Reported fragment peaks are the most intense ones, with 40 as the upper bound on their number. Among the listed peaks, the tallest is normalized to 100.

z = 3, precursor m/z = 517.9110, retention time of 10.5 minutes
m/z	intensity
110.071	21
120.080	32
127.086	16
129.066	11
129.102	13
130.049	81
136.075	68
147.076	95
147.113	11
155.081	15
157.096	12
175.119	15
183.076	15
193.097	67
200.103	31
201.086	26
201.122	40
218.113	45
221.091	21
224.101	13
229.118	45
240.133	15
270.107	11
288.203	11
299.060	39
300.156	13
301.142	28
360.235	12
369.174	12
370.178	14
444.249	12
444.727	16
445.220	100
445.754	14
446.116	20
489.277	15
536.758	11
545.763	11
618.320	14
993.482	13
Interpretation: GYSPGPGGNFEEGRK [very strong]
Modified residues: none; Molecular formula: C67H98N20O23; Mass error: -0.1 ppm; Explained intensity: 27%; Bonds covered: 7 of 14; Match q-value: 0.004; Precursor neutral mass: 1550.711 Da; Residues the ladder does not order: G1-Y2, S3-G5, G7-F10, G13-R14
Ions assigned: y1 at 147.11, y3 at 360.24, y4 at 489.28, y5 at 618.32, y9 at 993.48, y10(2+) at 545.76, b2 at 221.09, y1-H2O at 129.10, y10-H2O(2+) at 536.76, a2 at 193.10, imm F at 120.08, imm Y at 136.08

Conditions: Cleavage enzyme: trypsin. Recorded with HCD fragmentation (instrument: Q Exactive).